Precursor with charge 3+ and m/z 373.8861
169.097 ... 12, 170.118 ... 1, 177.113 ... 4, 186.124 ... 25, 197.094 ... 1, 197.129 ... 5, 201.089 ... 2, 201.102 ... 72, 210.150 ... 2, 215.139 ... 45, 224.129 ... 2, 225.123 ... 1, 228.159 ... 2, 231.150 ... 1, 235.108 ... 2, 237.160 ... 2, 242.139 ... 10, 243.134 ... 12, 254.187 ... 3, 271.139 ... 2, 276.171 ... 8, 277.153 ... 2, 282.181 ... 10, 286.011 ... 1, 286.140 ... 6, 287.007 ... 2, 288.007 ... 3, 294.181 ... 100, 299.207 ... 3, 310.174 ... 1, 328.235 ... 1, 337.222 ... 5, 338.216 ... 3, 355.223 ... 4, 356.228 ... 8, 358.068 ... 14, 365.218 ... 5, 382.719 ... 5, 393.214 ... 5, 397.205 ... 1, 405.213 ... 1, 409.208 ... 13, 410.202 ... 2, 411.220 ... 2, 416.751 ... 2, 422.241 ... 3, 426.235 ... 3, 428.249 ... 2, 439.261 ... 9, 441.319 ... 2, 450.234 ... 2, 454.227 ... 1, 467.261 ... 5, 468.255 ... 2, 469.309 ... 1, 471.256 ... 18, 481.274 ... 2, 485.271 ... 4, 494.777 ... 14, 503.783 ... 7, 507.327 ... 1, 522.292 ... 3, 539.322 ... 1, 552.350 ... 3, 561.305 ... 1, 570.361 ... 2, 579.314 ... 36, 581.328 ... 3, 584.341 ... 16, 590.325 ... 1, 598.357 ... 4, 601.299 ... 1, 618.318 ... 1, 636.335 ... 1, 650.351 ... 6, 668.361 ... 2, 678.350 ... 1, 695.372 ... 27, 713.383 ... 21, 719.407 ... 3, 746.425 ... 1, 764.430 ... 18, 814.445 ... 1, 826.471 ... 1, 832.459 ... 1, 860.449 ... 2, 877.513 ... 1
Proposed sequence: IELK[+57.0215]GIDFK, 0.75; or something unlisted, 0.25
Observed mass: 1118.636 Da
Fragment assignments:
ion	m/z
y2	294.181
y3	409.208
y4	522.292
y5	579.314
y6	764.430
y6++	382.719
y7	877.513
y7++	439.261
y8++	503.783
b2	243.134
b5	598.357
b6++	356.228
b7	826.471
y2-H2O	276.171
y2-NH3	277.153
y5-H2O	561.305
y6-H2O	746.425
y8-H2O++	494.777
b2-H2O	225.123
b5-NH3	581.328
a2	215.139
a5	570.361
int. GID	286.140
int. LK[+57.0215]	299.207
int. ELK[+57.0215]	428.249
int. K[+57.0215]GID	471.256
int. ELK[+57.0215]G	485.271

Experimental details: The biological material was derived from Rattus rattus. The digesting enzyme was trypsin. MS/MS on LTQ Orbitrap Elite, fragmentation by HCD.